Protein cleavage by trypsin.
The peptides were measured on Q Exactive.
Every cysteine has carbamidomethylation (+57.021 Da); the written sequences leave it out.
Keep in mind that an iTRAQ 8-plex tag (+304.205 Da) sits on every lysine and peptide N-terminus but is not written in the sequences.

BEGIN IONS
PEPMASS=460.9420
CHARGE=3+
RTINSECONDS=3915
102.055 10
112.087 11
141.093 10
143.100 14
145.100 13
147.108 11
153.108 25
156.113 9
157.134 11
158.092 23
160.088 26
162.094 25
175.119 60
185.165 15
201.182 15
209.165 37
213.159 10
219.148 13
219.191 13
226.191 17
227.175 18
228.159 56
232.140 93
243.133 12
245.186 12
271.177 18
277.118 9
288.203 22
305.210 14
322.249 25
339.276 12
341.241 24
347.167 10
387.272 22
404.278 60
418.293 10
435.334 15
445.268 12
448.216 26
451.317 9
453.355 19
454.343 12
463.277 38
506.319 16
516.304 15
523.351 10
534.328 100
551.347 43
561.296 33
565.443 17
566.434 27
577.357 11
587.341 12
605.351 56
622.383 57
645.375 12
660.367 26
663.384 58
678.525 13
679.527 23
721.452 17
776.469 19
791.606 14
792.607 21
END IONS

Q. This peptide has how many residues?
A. Residues: 10.

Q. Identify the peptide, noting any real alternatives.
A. VFAVVITDGR
Confidence: 99%

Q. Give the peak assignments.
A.
* 112.087 = Imm-R-NH3
* 158.092 = y1-NH3
* 175.119 = y1
* 232.140 = y2
* 305.210 = tag ion
* 347.167 = y3
* 404.278 = b1
* 448.216 = y4
* 523.351 = a2
* 551.347 = b2
* 561.296 = y5
* 622.383 = b3
* 660.367 = y6
* 721.452 = b4

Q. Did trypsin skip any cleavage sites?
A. Zero.

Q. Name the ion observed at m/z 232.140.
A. That's y2 at m/z 232.140, in other words the last 2 residues (GR), charge 1+.

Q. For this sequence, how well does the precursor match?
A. The theoretical value, m/z 460.9433, yields a relative error of -2.7 ppm.

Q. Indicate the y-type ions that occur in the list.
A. y1, y2, y3, y4, y5 and y6.